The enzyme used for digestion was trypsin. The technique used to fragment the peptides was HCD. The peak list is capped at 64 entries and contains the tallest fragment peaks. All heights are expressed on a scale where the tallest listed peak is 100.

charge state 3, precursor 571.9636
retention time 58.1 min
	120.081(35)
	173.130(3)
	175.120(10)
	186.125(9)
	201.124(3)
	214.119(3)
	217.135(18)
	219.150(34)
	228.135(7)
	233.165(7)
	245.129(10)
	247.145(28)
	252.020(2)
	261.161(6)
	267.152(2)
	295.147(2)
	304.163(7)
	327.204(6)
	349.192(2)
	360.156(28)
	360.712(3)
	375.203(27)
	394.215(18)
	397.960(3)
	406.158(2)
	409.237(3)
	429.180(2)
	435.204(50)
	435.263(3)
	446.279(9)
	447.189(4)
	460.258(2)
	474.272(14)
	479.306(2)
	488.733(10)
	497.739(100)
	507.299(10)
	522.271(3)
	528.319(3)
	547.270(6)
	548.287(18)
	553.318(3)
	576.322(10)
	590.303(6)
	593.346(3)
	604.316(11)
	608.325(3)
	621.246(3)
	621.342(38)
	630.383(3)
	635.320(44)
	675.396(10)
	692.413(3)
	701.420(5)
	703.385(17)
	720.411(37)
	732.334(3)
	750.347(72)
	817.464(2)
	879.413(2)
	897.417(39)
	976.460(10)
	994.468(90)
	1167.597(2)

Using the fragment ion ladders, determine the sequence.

At charge 3+, a precursor m/z of 571.9636 gives a neutral mass of 1712.869 Da.

The y ions, taken from the C-terminus, build up from water plus a proton (19.018):
y1 175.120: +156.102 = R
y2 304.163: +129.043 = E
y3 435.204: +131.041 = M
y4 548.287: +113.083 = L/I
y5 635.320: +87.033 = S
y6 750.347: +115.027 = D
y7 897.417: +147.070 = F
y8 994.468: +97.051 = P
From: last y ion; to: whole peptide (MH+); difference: 719.41 = residues not identified by this step

The b-ion series, read from the N-terminus, with a start of 1.007 (one proton):
b2 247.145: +246.138 = maybe F + V; order not shown
b3 394.215: +147.070 = F
b4 507.299: +113.084 = L/I
b5 621.342: +114.043 = N
b6 720.411: +99.069 = V
b7 817.464: +97.053 = P

Reading, N- to C-terminus: {246.138}FLNVPFDSLMER (unresolved stretches are given as masses). L = Leu or Ile.

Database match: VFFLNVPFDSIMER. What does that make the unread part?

246.138 Da is VF, whose residues add up to 246.137.
Calculated mass 1712.860 Da; observed 1712.869 Da.

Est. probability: 99%
Annotation:
F immonium 120.081
int. SI-CO 173.130
y1 175.120
int. NV-CO 186.125
int. SI 201.124
int. NV 214.119
int. PF-CO 217.135
a2 219.150
int. LN 228.135
int. FL-CO 233.165
int. PF 245.129
b2 247.145
int. FL 261.161
int. FF-CO 267.152
int. FF 295.147
y2 304.163
int. LNV 327.204
int. PFD 360.156
int. FLN 375.203
b3 394.215
y3 435.204
int. PFDS 447.189
int. FLNV 474.272
a4 479.306
y8-H2O++ 488.733
y8++ 497.739
b4 507.299
int. FFLN 522.271
y9++ 547.270
y4 548.287
a5 593.346
b5-NH3 604.316
b5 621.342
y5 635.320
a6 692.413
b6-NH3 703.385
b6 720.411
y6-H2O 732.334
y6 750.347
b7 817.464
y7-H2O 879.413
y7 897.417
y8-H2O 976.460
y8 994.468